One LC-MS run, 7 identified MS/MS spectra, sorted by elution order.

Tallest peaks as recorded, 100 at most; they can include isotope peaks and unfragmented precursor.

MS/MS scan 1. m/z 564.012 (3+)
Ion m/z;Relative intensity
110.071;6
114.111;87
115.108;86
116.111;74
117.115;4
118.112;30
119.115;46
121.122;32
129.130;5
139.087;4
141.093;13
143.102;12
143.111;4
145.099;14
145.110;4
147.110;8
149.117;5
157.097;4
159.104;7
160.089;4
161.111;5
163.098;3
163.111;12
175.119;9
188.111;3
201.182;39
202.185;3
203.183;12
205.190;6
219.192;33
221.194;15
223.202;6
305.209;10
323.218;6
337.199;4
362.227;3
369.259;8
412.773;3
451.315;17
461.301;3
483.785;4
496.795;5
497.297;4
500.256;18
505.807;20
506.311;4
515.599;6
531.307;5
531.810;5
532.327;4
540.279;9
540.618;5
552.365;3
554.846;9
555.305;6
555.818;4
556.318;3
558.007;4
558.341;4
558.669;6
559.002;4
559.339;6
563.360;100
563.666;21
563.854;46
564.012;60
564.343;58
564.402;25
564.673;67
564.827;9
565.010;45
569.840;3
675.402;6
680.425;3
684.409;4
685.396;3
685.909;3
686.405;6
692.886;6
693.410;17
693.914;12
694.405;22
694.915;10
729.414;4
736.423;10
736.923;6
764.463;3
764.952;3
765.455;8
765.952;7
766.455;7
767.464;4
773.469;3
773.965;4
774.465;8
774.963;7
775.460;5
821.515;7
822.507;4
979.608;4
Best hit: (+304.21)-K(+304.21)SADQTK(+304.21), probability 0.90
Matched intensity: 47%; Taxon: Penaeus vannamei
What each peak is: [(114.111, "tag reporter"), (115.108, "tag reporter"), (116.111, "tag reporter"), (564.673, "precursor³⁺ 13C2"), (564.012, "precursor³⁺"), (564.343, "precursor³⁺ 13C"), (119.115, "tag reporter"), (565.010, "precursor³⁺ 13C3"), (121.122, "tag reporter"), (118.112, "tag reporter"), (505.807, "b4²⁺"), (451.315, "y1"), (369.259, "b1²⁺"), (496.795, "b4-H2O²⁺"), (117.115, "tag reporter"), (558.341, "precursor-NH3³⁺"), (506.311, "b4²⁺ 13C"), (497.297, "b4-H2O²⁺ 13C"), (558.007, "precursor-H2O³⁺"), (569.840, "b5²⁺"), (552.365, "y2"), (680.425, "y3"), (412.773, "b2²⁺")]

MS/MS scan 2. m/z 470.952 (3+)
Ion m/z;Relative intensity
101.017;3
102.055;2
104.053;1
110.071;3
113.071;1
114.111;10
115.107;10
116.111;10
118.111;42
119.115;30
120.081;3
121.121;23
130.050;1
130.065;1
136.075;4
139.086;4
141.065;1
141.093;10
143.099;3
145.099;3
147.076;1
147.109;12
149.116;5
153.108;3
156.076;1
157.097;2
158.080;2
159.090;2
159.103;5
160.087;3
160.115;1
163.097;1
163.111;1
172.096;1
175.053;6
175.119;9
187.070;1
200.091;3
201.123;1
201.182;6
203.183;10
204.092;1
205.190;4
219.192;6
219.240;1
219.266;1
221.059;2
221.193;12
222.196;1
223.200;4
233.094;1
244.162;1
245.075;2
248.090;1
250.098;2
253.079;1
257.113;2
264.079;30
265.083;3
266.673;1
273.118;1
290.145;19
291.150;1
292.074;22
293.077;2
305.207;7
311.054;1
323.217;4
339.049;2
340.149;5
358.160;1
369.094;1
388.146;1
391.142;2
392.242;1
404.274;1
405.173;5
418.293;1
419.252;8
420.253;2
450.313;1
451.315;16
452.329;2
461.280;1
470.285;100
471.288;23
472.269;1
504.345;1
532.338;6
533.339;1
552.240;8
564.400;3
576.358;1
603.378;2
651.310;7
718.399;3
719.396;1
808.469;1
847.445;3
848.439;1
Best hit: (+304.21)-NLADEIK(+304.21), probability 0.90
Matched intensity: 30%
What each peak is: [(118.111, "tag reporter"), (119.115, "tag reporter"), (121.121, "tag reporter"), (451.315, "y1"), (115.107, "tag reporter"), (114.111, "tag reporter"), (116.111, "tag reporter"), (419.252, "b1"), (532.338, "b2"), (718.399, "b4"), (564.400, "y2"), (847.445, "b5"), (102.055, "E immonium"), (603.378, "b3"), (420.253, "b1 13C"), (504.345, "a2"), (808.469, "y4"), (719.396, "b4 13C"), (533.339, "b2 13C")]

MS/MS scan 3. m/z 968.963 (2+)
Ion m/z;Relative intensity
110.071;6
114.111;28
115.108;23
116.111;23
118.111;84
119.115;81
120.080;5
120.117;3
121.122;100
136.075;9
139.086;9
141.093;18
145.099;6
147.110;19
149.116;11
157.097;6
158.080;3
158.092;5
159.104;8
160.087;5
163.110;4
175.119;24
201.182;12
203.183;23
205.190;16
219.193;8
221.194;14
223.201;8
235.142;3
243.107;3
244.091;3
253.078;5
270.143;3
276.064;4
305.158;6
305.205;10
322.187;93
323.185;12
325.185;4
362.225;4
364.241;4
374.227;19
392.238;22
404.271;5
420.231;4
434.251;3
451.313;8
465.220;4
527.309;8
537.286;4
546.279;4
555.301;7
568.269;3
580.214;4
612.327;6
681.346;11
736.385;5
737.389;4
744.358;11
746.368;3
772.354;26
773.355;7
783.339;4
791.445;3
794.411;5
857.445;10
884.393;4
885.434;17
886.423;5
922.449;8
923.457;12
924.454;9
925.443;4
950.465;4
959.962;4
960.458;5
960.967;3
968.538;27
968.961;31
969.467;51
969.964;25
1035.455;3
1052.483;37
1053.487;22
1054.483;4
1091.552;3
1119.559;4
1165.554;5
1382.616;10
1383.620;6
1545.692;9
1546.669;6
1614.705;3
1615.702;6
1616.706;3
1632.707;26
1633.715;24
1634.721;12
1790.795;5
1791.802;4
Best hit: (+304.21)-SYGC(+57.02)IPATSVC(+57.02)DFR, probability 0.99
Matched intensity: 65%; Taxon: Penaeus vannamei
What each peak is: [(121.122, "tag reporter"), (322.187, "y2"), (118.111, "tag reporter"), (119.115, "tag reporter"), (969.467, "precursor²⁺ 13C"), (1052.483, "y9"), (968.961, "precursor²⁺"), (114.111, "tag reporter"), (772.354, "b4"), (969.964, "precursor²⁺ 13C2"), (175.119, "y1"), (116.111, "tag reporter"), (115.108, "tag reporter"), (392.238, "b1"), (1053.487, "y9 13C"), (885.434, "b5"), (744.358, "a4"), (1382.616, "y12"), (857.445, "a5"), (136.075, "Y immonium"), (1545.692, "y13"), (527.309, "a2"), (773.355, "b4 13C"), (555.301, "b2"), (1615.702, "b12"), (305.158, "y2-NH3"), (1383.620, "y12 13C"), (612.327, "b3"), (158.092, "y1-NH3"), (1165.554, "y10"), (960.458, "precursor-H2O²⁺ 13C"), (1054.483, "y9 13C2"), (884.393, "y7"), (783.339, "y6"), (537.286, "b2-H2O"), (276.064, "internal C(+57.02)D"), (959.962, "precursor-H2O²⁺"), (364.241, "a1"), (580.214, "y4-NH3"), (1616.706, "b12 13C"), (270.143, "internal PAT"), (120.117, "tag reporter"), (960.967, "precursor-H2O²⁺ 13C2"), (1035.455, "y9-NH3")]

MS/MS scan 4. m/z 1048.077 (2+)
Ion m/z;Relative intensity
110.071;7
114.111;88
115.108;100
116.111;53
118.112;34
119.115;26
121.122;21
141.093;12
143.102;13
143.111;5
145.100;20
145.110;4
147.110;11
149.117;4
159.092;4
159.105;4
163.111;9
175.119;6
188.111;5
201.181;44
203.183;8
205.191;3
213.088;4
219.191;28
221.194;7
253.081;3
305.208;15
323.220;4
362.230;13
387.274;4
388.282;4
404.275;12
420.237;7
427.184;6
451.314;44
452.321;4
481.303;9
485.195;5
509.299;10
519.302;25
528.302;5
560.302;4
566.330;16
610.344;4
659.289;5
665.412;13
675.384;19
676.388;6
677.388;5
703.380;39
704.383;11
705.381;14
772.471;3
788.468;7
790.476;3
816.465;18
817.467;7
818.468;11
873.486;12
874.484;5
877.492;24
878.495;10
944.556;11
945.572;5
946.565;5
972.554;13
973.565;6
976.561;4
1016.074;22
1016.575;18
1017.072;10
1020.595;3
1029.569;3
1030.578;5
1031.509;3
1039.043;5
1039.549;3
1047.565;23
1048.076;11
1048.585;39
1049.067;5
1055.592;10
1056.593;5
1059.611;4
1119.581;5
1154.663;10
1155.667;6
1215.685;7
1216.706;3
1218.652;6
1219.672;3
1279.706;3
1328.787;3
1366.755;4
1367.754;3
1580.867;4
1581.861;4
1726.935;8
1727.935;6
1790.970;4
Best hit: (+304.21)-GFGHIGVM(+15.99)VPDVDK(+304.21), probability 0.99
Matched intensity: 62%; Taxon: Penaeus vannamei
What each peak is: [(115.108, "tag reporter"), (114.111, "tag reporter"), (116.111, "tag reporter"), (451.314, "y1"), (703.380, "b4"), (118.112, "tag reporter"), (119.115, "tag reporter"), (877.492, "y5"), (1016.074, "precursor-CH4SO²⁺"), (121.122, "tag reporter"), (675.384, "a4"), (816.465, "b5"), (1016.575, "precursor-CH4SO²⁺ 13C"), (566.330, "b3"), (972.554, "b7"), (362.230, "b1"), (665.412, "y3"), (873.486, "b6"), (1048.076, "precursor²⁺"), (944.556, "a7"), (704.383, "b4 13C"), (1017.072, "precursor-CH4SO²⁺ 13C2"), (509.299, "b2"), (1154.663, "b9-CH4SO"), (1055.592, "b8-CH4SO"), (878.495, "y5 13C"), (481.303, "a2"), (817.467, "b5 13C"), (110.071, "H immonium"), (788.468, "a5"), (1215.685, "y9-CH4SO"), (427.184, "internal PDVD"), (676.388, "a4 13C"), (1155.667, "b9-CH4SO 13C"), (1218.652, "b9"), (973.565, "b7 13C"), (1119.581, "b8"), (1056.593, "b8-CH4SO 13C"), (874.484, "b6 13C"), (677.388, "a4 13C2"), (560.302, "b8²⁺"), (452.321, "y1 13C"), (976.561, "y6"), (1279.706, "y9")]

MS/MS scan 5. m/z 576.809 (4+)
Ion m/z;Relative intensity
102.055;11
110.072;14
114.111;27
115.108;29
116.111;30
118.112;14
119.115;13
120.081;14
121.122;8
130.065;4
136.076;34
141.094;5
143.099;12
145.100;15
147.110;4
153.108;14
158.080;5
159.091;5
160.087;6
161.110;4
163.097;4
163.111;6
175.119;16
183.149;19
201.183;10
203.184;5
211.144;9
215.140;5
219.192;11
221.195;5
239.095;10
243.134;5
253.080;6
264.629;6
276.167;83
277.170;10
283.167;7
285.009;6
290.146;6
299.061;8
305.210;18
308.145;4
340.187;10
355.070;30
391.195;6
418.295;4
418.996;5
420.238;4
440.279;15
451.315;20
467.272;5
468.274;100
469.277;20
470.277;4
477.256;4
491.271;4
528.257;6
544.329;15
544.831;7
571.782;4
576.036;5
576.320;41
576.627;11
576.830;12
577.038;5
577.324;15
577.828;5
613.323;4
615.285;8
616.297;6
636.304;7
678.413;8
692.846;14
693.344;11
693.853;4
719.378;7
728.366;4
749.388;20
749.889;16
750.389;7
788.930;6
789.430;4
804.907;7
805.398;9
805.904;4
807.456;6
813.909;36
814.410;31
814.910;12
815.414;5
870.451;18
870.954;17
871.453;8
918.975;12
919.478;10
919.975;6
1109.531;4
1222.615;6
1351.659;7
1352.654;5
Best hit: (+304.21)-YPLELIEREEISHDTR, probability 0.99
Matched intensity: 65%; Taxon: Penaeus vannamei
What each peak is: [(468.274, "b1"), (276.167, "y2"), (813.909, "y13²⁺"), (136.076, "Y immonium"), (814.410, "y13²⁺ 13C"), (116.111, "tag reporter"), (115.108, "tag reporter"), (114.111, "tag reporter"), (749.388, "y12²⁺"), (469.277, "b1 13C"), (183.149, "internal PL-CO"), (870.451, "y14²⁺"), (870.954, "y14²⁺ 13C"), (749.889, "y12²⁺ 13C"), (175.119, "y1"), (440.279, "a1"), (118.112, "tag reporter"), (692.846, "y11²⁺"), (110.072, "H immonium"), (119.115, "tag reporter"), (918.975, "y15²⁺"), (814.910, "y13²⁺ 13C2"), (102.055, "E immonium"), (693.344, "y11²⁺ 13C"), (277.170, "y2 13C"), (340.187, "internal PLE"), (919.478, "y15²⁺ 13C"), (211.144, "internal PL"), (805.398, "y13-NH3²⁺"), (121.122, "tag reporter"), (615.285, "y5"), (678.413, "b3"), (871.453, "y14²⁺ 13C2"), (750.389, "y12²⁺ 13C2"), (804.907, "y13-H2O²⁺"), (636.304, "y10²⁺"), (264.629, "y4²⁺"), (788.930, "b10²⁺"), (528.257, "y4"), (919.975, "y15²⁺ 13C2"), (391.195, "y3"), (807.456, "b4"), (815.414, "y13²⁺ 13C3"), (243.134, "internal LE"), (215.140, "internal LE-CO"), (728.366, "y6"), (789.430, "b10²⁺ 13C"), (805.904, "y13-NH3²⁺ 13C"), (308.145, "y5²⁺"), (571.782, "y9²⁺"), (470.277, "b1 13C2")]

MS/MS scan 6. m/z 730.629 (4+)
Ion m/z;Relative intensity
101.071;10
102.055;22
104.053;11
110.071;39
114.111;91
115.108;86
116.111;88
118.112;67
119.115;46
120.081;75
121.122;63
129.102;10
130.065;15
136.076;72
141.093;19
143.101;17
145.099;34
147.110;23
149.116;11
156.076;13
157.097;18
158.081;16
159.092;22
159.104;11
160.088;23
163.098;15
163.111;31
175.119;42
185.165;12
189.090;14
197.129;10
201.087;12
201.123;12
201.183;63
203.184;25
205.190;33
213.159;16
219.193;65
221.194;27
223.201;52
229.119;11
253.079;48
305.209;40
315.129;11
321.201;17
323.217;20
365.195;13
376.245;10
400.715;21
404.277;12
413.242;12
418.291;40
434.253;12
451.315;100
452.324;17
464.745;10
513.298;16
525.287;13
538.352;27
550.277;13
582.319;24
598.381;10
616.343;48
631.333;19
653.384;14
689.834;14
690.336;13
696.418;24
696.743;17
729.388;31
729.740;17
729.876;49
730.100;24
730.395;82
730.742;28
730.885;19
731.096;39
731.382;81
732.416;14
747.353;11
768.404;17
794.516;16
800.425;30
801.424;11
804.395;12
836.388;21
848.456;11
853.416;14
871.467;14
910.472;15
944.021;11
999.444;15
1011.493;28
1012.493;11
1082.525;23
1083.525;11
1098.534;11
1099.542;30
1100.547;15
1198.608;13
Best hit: (+304.21)-GYGFAAGGGGVLVAENIAGGEDDSK(+304.21), probability 0.99
Matched intensity: 35%; Taxon: Penaeus vannamei
What each peak is: [(451.315, "y1"), (114.111, "tag reporter"), (116.111, "tag reporter"), (115.108, "tag reporter"), (136.076, "Y immonium"), (118.112, "tag reporter"), (121.122, "tag reporter"), (119.115, "tag reporter"), (800.425, "b5"), (1099.542, "b10"), (1011.493, "y7"), (538.352, "y2"), (582.319, "b3"), (1082.525, "y8"), (102.055, "E immonium"), (768.404, "y4"), (1100.547, "b10 13C"), (910.472, "b7-H2O"), (871.467, "b6"), (653.384, "y3"), (525.287, "b2"), (1198.608, "b11"), (413.242, "internal LVAE"), (801.424, "b5 13C"), (1083.525, "y8 13C"), (1012.493, "y7 13C"), (315.129, "internal AEN")]

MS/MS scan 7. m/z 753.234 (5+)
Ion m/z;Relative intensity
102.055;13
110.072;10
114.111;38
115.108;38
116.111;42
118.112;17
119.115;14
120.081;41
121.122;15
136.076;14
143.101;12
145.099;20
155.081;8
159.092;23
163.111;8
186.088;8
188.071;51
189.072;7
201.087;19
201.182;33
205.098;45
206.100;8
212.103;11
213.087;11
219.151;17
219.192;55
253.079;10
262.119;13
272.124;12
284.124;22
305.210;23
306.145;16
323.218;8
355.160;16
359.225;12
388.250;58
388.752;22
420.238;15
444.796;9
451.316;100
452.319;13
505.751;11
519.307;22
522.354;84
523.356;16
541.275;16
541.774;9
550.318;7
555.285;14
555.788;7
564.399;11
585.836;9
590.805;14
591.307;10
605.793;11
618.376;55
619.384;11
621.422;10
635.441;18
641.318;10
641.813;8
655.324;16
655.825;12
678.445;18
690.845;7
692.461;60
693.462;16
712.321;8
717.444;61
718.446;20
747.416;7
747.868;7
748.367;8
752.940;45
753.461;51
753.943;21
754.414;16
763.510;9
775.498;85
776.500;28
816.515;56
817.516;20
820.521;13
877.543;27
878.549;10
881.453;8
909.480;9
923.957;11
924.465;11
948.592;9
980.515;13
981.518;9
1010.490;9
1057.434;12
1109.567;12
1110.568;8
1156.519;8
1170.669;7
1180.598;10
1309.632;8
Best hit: (+304.21)-DVVVVPDAALEDAAGK(+304.21)GPYDAIVLPGGLK(+304.21), probability 0.99
Matched intensity: 43%
What each peak is: [(451.316, "y1"), (775.498, "y5"), (717.444, "b4"), (388.250, "y5²⁺"), (816.515, "b5"), (618.376, "b3"), (116.111, "tag reporter"), (114.111, "tag reporter"), (115.108, "tag reporter"), (776.500, "y5 13C"), (305.210, "whole tag"), (519.307, "b2"), (284.124, "internal PDA"), (388.752, "y5²⁺ 13C"), (718.446, "b4 13C"), (817.516, "b5 13C"), (678.445, "y4"), (118.112, "tag reporter"), (355.160, "internal PDAA"), (121.122, "tag reporter"), (420.238, "b1"), (136.076, "Y immonium"), (119.115, "tag reporter"), (102.055, "E immonium"), (452.319, "y1 13C"), (619.384, "b3 13C"), (564.399, "y2"), (212.103, "internal PGG"), (621.422, "y3"), (444.796, "y6²⁺"), (1170.669, "b9")]

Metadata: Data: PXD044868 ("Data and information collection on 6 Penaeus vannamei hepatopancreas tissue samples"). Material from Penaeus vannamei was analysed. Conditions of this sample: material: hepatopancreas; treatment: white spot syndrome virus infection; time: 12 h post infection. Digestion: trypsin. Mass spectrometer: Q Exactive HF.